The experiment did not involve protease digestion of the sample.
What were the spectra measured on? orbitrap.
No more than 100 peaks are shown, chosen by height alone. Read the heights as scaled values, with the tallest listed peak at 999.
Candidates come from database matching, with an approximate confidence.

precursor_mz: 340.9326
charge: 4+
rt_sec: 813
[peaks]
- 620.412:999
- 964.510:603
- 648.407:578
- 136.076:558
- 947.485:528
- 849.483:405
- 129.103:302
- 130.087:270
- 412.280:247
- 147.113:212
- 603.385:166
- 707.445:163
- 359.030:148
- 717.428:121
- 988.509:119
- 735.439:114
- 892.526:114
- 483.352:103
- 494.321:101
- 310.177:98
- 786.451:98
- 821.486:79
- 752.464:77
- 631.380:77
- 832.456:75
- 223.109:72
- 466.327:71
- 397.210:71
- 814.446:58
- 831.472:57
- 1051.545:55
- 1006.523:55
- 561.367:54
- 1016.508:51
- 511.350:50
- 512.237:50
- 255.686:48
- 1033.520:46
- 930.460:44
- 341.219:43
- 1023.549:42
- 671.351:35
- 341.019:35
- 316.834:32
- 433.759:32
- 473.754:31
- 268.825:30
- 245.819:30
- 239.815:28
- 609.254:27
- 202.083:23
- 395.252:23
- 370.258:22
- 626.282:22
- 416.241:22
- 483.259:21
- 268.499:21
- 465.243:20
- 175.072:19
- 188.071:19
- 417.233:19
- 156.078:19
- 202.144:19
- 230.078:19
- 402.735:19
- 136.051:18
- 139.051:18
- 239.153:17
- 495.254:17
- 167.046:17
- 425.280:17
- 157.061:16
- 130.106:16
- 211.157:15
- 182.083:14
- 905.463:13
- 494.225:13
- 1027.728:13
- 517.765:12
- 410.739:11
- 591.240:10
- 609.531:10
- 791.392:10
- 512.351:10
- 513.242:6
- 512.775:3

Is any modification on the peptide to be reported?
Modifications to report: none.

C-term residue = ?
Residue: lysine (K).

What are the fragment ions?
y1 = 147.113; y2 = 310.177; y3 = 397.210; y4 = 512.237; y5 = 626.282; b3 = 412.280; b4 = 511.350; b5 = 648.407; b6 = 735.439; b6^3 = 245.819; b7 = 849.483; b8 = 964.510; b9 = 1051.545; y1-H2O = 129.103; y1-NH3 = 130.087; y4-H2O = 494.225; y5-NH3 = 609.254; b2-NH3 = 239.153; b3-NH3 = 395.252; b4-NH3 = 494.321; b5-NH3 = 631.380; b6-H2O = 717.428; b7-H2O = 831.472; b7-NH3 = 832.456; b7-H2O^2 = 416.241; b8-NH3 = 947.485; b8-H2O^2 = 473.754; b9-NH3^2 = 517.765; a4 = 483.352; a5 = 620.412; a6 = 707.445; a7 = 821.486; a9 = 1023.549; internal SN = 202.083; internal ND = 230.078; Imm-Y = 136.076; y1-H2O+i = 130.106; b4+i = 512.351; y4+i = 513.242

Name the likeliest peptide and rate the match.
RVRVHSNDSYK - 99%